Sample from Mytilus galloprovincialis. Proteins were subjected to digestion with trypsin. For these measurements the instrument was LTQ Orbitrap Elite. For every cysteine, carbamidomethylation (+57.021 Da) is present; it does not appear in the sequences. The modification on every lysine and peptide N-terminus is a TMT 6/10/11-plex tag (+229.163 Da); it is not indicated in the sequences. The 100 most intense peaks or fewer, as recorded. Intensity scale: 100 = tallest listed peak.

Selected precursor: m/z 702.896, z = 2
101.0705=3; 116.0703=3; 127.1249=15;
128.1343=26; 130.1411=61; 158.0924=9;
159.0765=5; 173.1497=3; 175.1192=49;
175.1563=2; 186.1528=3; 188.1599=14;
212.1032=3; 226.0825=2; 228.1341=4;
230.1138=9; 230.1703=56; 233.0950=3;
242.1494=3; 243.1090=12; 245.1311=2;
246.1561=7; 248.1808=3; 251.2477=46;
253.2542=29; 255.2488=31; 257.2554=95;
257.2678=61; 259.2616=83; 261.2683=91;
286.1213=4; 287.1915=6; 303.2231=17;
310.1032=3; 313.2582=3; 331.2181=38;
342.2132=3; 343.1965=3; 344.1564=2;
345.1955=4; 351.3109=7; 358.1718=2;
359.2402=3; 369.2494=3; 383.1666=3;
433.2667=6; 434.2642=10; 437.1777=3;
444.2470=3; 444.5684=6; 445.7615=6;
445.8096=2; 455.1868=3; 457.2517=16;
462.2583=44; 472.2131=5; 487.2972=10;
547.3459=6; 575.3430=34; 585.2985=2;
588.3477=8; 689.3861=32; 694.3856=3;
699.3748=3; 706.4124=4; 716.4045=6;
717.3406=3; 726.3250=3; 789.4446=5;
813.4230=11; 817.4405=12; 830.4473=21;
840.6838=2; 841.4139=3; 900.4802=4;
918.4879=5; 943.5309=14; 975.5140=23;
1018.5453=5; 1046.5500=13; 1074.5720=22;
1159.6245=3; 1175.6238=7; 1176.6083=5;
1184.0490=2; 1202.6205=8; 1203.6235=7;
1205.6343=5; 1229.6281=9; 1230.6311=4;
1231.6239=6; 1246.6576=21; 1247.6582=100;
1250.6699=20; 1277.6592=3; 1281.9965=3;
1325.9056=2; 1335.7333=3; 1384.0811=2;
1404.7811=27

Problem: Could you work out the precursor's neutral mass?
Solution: Result 1403.777 Da; calc: (m/z − 1.00728) × 2.

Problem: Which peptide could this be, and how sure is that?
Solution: TMINQTGAIAR
Confidence in the match: secure, 99%

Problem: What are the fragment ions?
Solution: reporter ion (130.1411), whole tag (230.1703), y1 (175.1192), b2 (462.2583), b1 (331.2181), b3 (575.3430), b4 (689.3861), p (1404.7811), reporter ion (128.1343), b7 (975.5140), y10 (1074.5720), y8 (830.4473), a1 (303.2231), reporter ion (127.1249), y9 (943.5309), b8 (1046.5500), b5 (817.4405), y8-NH3 (813.4230), a2 (434.2642), y5 (487.2972), y1-NH3 (158.0924), internal TGA (230.1138), y6 (588.3477), y2 (246.1561), a3 (547.3459), y7 (716.4045), a5 (789.4446), b6 (918.4879), b6-H2O (900.4802), imm(Q) (101.0705), b9 (1159.6245), y3 (359.2402), y3-NH3 (342.2132), b2-H2O (444.2470), y7-NH3 (699.3748), internal TGA-H2O (212.1032), p-NH3++ (694.3856), internal TGAI (343.1965), internal GAI (242.1494), internal NQT (344.1564), internal QTGA (358.1718)